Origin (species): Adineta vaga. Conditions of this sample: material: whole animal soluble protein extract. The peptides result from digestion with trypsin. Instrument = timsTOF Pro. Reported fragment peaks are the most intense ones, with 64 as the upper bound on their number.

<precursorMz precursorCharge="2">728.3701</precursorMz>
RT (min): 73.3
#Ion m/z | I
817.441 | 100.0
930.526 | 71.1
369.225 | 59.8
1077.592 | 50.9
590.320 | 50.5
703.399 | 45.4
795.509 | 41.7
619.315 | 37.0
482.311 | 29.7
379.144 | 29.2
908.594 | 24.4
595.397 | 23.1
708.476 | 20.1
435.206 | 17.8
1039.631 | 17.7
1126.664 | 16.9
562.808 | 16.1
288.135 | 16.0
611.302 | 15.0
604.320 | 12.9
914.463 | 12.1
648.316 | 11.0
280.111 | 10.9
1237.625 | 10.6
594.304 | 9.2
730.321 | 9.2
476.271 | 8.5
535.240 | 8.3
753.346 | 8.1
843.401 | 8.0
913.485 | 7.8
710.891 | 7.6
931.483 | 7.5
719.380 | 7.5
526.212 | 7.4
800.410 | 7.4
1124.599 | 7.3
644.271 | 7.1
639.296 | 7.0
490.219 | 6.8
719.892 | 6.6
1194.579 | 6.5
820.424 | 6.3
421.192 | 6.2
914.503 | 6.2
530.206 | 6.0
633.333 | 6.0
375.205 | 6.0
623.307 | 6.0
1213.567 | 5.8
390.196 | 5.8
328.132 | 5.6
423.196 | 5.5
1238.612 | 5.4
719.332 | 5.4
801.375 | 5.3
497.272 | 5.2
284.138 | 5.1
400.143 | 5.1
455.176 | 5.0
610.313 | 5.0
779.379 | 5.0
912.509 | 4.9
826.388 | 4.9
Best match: AFC[Carbamidomethyl]FLNLNSIEK 99%
Calculated monoisotopic mass: 1454.7228 Da; Error: +2.0 ppm; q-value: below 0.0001; Order not fixed by the main ion series: A1-F2, S9-K12
Matched peaks: 375.21 [int. FLN], 379.14 [b3], 421.19 [int. C[Carbamidomethyl]FL], 455.18 [int. FC[Carbamidomethyl]F], 476.27 [y4], 526.21 [b4], 590.32 [y5], 610.31 [y10-H2O^2], 611.30 [a5], 619.32 [y10^2], 639.30 [b5], 703.40 [y6], 753.35 [b6], 800.41 [y7-NH3], 817.44 [y7], 912.51 [y8-H2O], 930.53 [y8], 1077.59 [y9], 1237.63 [y10]